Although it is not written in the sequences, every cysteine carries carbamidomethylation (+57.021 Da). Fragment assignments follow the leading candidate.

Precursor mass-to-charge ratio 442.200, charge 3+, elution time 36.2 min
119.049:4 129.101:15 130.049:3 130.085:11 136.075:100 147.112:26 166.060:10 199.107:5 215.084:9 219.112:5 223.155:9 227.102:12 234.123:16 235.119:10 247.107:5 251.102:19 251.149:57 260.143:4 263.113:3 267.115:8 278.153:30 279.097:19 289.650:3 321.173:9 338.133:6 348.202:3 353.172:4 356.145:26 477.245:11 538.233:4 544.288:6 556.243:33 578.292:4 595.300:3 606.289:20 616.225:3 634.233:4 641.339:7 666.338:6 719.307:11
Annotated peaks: y1-H2O = 129.101 | y1-NH3 = 130.085 | imm(Y) = 136.075 | y1 = 147.112 | internal PE-CO = 199.107 | a2 = 223.155 | internal PE = 227.102 | internal HP = 235.119 | internal YD-CO = 251.102 | b2 = 251.149 | y2-H2O = 260.143 | y2 = 278.153 | internal YD = 279.097 | internal PEE-H2O = 338.133 | b3 = 348.202 | internal PEE = 356.145 | b4 = 477.245 | y4-H2O = 538.233 | y4 = 556.243 | a5 = 578.292 | b5 = 606.289 | internal PEEYD = 634.233 | y5 = 719.307
Peptide call: LHPEEYDYMK [0.99]
Calculated monoisotopic mass: 1323.5805 Da
Intensity explained: 81%
Bonds covered: 7 of 9
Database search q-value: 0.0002
Protein: Calumenin (CALU, O43852)
Organism: Homo sapiens
Neutral mass: 1323.578 Da
Order not shown by the fragments: L1-H2, D7-Y8

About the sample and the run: Organism of origin: Homo sapiens. Label-free quantitative proteomics of organelle (mitochondria)-enriched fractions of retinal pigment epithelium from human donor eyes, comparing donors without AMD (Minnesota Grading System stage 1) with donors with early AMD (stage 2). The aim is to find dysregulation of the RPE mitochondrial proteome during the transition from healthy aging to early AMD. The sample: material: retinal pigment epithelium, organelle-enriched fraction; clinical group: early AMD (Minnesota Grading System stage 2). Proteins were digested with trypsin. Measurements were performed with Orbitrap Fusion Lumos as the instrument.